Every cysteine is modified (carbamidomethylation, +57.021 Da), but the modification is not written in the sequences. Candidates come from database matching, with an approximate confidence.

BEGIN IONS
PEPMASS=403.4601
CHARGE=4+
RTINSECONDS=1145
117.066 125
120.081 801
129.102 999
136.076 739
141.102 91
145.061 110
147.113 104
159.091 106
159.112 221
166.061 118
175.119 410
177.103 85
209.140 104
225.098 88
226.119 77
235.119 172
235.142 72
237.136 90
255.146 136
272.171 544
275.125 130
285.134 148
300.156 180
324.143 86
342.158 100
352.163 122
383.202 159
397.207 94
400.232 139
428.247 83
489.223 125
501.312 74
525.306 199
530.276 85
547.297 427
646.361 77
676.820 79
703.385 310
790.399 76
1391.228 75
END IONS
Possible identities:
* SGFHHVDKGVFQPR: very strong, 99%
Molecular formula: C73H107N23O19
Error: -0.0 ppm
Protein match: HP domain-containing protein (RRG08_040596, A0AAE0YLC6)
Stretches of unproven order: S1-G2, F3-K8
Interpreted peaks: 117.066 (a2); 120.081 (F immonium); 145.061 (b2); 175.119 (y1); 209.140 (int. HV-CO); 226.119 (int. QP); 237.136 (int. HV); 255.146 (y2-NH3); 272.171 (y2); 275.125 (int. HH); 285.134 (int. FH); 342.158 (int. GFH); 352.163 (int. HVD); 383.202 (y3-NH3); 400.232 (y3); 489.223 (int. HHVD); 530.276 (y4-NH3); 547.297 (y4); 646.361 (y5); 703.385 (y6)

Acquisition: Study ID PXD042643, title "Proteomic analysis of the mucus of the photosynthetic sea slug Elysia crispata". Species of origin: Elysia crispata. The sample: material: mucus; time: adult. Proteolytic enzyme: trypsin. How were the spectra acquired? On Q Exactive, using HCD.